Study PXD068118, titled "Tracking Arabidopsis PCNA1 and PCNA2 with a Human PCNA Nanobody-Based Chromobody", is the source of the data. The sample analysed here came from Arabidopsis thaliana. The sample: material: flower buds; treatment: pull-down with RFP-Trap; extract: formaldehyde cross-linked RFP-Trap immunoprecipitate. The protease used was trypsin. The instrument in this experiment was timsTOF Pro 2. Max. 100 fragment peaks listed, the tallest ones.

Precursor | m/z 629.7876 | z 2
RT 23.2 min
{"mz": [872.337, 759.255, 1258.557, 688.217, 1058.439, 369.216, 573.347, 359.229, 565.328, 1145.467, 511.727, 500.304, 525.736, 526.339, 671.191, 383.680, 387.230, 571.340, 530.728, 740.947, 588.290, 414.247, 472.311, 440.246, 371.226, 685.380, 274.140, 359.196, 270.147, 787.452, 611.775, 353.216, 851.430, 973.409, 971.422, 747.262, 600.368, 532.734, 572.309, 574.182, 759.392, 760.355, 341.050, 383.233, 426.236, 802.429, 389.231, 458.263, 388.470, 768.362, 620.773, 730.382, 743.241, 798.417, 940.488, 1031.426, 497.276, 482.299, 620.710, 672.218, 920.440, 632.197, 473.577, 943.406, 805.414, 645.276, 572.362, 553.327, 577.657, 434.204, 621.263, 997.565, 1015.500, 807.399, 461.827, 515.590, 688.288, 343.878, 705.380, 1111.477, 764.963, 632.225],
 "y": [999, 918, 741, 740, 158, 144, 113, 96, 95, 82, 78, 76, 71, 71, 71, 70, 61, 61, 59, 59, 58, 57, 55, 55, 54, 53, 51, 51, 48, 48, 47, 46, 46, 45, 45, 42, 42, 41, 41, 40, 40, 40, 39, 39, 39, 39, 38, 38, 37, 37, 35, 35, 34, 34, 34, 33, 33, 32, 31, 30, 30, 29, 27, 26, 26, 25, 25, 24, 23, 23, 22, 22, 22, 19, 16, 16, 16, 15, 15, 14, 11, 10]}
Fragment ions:
y6: 759.255
y7: 872.337
y9: 1058.439
y10: 1145.467
b5: 500.304
b3-H2O: 270.147
b5-H2O: 482.299
a5: 472.311
parent-H2O 2+: 620.773
parent-NH3 2+: 621.263
parent: 1258.557
internal SSV: 274.140
Proposed peptide: ISSVLC(cam)DYQSS 0.99
Modified residues: carbamidomethylation on C6; Molecular formula: C52H83N13O21S; Calculated monoisotopic mass: 1257.5547 Da; Mass error: +4.7 ppm; Matched intensity: 47%; Cleavages seen: 4 of 10; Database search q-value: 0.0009; Taxon: Arabidopsis thaliana; Measured neutral mass: 1257.561 Da; Order not shown by the fragments: S3-V4, C6-S11